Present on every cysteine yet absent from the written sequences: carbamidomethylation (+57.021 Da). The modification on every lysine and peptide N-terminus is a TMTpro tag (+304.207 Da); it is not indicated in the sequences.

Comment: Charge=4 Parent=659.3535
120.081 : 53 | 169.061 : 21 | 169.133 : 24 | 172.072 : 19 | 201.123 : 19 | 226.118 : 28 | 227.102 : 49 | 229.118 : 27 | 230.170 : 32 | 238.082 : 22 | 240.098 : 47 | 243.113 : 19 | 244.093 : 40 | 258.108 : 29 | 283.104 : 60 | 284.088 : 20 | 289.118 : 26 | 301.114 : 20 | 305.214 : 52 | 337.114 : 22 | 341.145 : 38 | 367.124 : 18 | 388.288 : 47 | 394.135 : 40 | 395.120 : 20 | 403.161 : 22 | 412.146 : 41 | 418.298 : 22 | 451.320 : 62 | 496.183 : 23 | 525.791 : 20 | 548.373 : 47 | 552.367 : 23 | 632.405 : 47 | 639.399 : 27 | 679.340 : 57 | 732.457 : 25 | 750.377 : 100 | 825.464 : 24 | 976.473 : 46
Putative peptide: MGGEAPELALDPVPQDASTK (confidence 90%)
Modified residues: only the fixed ones
Theoretical neutral mass: 2633.3868 Da
Error: -0.7 ppm
Share of listed intensity explained: 41%
Measured neutral mass: 2633.385 Da
Stretches of unproven order: M1-E4, P6-E7, L8-V13, P14-Q15, D16-A17
Ion assignments:
120.081 : 53 "?" | 169.061 : 21 "?" | 169.133 : 24 "?" | 172.072 : 19 "?" | 201.123 : 19 "?" | 226.118 : 28 "?" | 227.102 : 49 "?" | 229.118 : 27 "?" | 230.170 : 32 "?" | 238.082 : 22 "?" | 240.098 : 47 "GEA-H2O internal" | 243.113 : 19 "?" | 244.093 : 40 "GGE internal" | 258.108 : 29 "GEA internal" | 283.104 : 60 "?" | 284.088 : 20 "?" | 289.118 : 26 "?" | 301.114 : 20 "?" | 305.214 : 52 "intact tag" | 337.114 : 22 "?" | 341.145 : 38 "PQD internal" | 367.124 : 18 "?" | 388.288 : 47 "?" | 394.135 : 40 "?" | 395.120 : 20 "?" | 403.161 : 22 "?" | 412.146 : 41 "?" | 418.298 : 22 "?" | 451.320 : 62 "y1" | 496.183 : 23 "?" | 525.791 : 20 "y7 2+" | 548.373 : 47 "?" | 552.367 : 23 "y2" | 632.405 : 47 "?" | 639.399 : 27 "y3" | 679.340 : 57 "b4" | 732.457 : 25 "?" | 750.377 : 100 "b5" | 825.464 : 24 "y5" | 976.473 : 46 "b7"

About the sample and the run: Sample origin: Homo sapiens. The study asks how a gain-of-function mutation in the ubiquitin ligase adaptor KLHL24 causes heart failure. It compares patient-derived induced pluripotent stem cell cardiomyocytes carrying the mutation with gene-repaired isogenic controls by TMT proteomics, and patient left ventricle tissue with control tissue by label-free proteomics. Digested with trypsin. Fragmentation: HCD; instrument: Orbitrap Exploris 480.